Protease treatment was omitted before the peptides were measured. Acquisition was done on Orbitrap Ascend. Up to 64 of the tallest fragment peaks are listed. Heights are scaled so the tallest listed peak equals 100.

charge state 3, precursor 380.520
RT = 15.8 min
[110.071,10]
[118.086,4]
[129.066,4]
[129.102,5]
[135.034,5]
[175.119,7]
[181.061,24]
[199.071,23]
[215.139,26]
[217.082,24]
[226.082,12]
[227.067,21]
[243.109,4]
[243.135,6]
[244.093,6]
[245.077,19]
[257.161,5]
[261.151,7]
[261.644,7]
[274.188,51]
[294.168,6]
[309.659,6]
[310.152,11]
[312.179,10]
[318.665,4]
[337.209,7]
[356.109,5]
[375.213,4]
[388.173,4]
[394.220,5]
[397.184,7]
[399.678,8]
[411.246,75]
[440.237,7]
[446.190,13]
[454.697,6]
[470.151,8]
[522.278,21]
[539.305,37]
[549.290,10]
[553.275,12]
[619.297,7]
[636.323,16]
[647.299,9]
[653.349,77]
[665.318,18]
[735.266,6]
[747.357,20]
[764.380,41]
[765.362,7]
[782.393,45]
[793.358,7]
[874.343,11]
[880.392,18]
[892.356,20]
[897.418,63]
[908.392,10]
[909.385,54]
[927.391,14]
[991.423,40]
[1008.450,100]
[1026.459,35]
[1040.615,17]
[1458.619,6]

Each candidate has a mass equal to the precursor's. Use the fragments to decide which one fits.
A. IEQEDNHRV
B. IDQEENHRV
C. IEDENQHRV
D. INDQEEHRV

Pick C, IEDENQHRV.

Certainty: 99%
Explained peaks:
m/z 110.07: imm H
m/z 118.09: y1
m/z 215.14: a2
m/z 217.08: internal-ED-CO
m/z 226.08: internal-EN-H2O
m/z 227.07: internal-ED-H2O
m/z 243.11: internal-NQ
m/z 243.14: b2
m/z 244.09: internal-EN
m/z 245.08: internal-ED
m/z 257.16: y2-NH3
m/z 261.64: y4-NH3++
m/z 274.19: y2
m/z 294.17: internal-HR
m/z 318.67: y5-NH3++
m/z 394.22: y3-NH3
m/z 411.25: y3
m/z 522.28: y4-NH3
m/z 539.31: y4
m/z 636.32: y5-NH3
m/z 653.35: y5
m/z 764.38: y6-H2O
m/z 765.36: y6-NH3
m/z 782.39: y6
m/z 880.39: y7-NH3
m/z 897.42: y7
m/z 1008.45: y8-H2O
m/z 1026.46: y8